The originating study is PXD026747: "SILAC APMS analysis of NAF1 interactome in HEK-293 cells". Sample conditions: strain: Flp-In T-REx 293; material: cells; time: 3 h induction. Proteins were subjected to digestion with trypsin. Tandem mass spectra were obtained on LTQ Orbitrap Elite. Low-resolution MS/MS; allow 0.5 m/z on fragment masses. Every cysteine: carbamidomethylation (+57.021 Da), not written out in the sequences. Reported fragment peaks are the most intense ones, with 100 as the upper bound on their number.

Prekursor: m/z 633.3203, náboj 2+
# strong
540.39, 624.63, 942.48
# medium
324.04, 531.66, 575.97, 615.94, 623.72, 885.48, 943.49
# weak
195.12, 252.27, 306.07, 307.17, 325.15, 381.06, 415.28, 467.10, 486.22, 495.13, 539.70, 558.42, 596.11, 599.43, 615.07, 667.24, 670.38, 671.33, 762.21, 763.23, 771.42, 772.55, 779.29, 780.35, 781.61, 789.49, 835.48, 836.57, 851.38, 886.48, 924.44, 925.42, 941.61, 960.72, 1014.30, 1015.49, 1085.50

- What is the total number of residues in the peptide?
  It contains 12 residues.

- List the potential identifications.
  DAHGNTALAYAR[Label:13C(6)] (confidence 99%)

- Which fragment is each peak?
  415.28: y3, 486.22: y4, 599.43: y5, 670.38: y6, 771.42: y7, 885.48: y8, 942.48: y9, 540.39: y10(2+), 575.97: y11(2+), 324.04: b3, 381.06: b4, 495.13: b5, 596.11: b6, 667.24: b7, 780.35: b8, 851.38: b9, 1014.30: b10, 1085.50: b11, 925.42: y9-17, 306.07: b3-18, 624.63: p-18(2+), 671.33: y6 iso1, 772.55: y7 iso1, 886.48: y8 iso1, 943.49: y9 iso1, 1015.49: b10 iso1